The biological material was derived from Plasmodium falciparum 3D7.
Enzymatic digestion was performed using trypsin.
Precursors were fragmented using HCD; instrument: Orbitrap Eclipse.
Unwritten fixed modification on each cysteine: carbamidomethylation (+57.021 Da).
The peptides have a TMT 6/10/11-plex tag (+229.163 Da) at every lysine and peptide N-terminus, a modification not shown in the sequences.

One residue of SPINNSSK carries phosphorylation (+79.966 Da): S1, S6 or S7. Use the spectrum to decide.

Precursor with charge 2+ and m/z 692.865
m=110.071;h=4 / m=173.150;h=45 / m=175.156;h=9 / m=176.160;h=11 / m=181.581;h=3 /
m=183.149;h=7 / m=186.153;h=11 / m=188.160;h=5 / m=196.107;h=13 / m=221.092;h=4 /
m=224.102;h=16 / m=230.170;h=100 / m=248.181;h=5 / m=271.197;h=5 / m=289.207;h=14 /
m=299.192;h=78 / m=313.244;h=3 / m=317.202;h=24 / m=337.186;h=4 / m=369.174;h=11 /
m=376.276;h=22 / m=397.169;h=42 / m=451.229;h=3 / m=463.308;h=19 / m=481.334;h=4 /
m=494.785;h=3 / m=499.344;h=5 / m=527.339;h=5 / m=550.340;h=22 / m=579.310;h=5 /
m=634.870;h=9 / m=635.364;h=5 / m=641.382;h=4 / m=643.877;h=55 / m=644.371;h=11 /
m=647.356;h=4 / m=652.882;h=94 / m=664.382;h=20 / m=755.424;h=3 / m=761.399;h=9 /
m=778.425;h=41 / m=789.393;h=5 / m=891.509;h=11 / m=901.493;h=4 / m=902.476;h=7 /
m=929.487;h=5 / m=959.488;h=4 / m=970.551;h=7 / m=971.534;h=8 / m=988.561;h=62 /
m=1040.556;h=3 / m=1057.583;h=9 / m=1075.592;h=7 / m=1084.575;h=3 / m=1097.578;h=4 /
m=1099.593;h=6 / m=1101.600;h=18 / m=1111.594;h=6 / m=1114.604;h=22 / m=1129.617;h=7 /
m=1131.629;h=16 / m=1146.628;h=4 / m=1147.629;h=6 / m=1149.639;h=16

The modified site is S1, giving S[+79.9663]PINNSSK. For b1 at 397.169, y5 at 778.425 and y7 at 988.561, S1 gives a match and placement on S6 gives none. Supporting ion data: b1 at 397.169, y5 at 778.425 and y7 at 988.561. Fit: S1, not S7.

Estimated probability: 99%
Peak annotations: 230.17 -> whole tag, 369.17 -> a1, 376.28 -> y1, 397.17 -> b1, 463.31 -> y2, 494.79 -> y7++, 550.34 -> y3, 579.31 -> a3, 643.88 -> parent-H3PO4++, 647.36 -> y4-NH3, 664.38 -> y4, 761.40 -> y5-NH3, 778.43 -> y5, 891.51 -> y6, 970.55 -> y7-H2O, 971.53 -> y7-NH3, 988.56 -> y7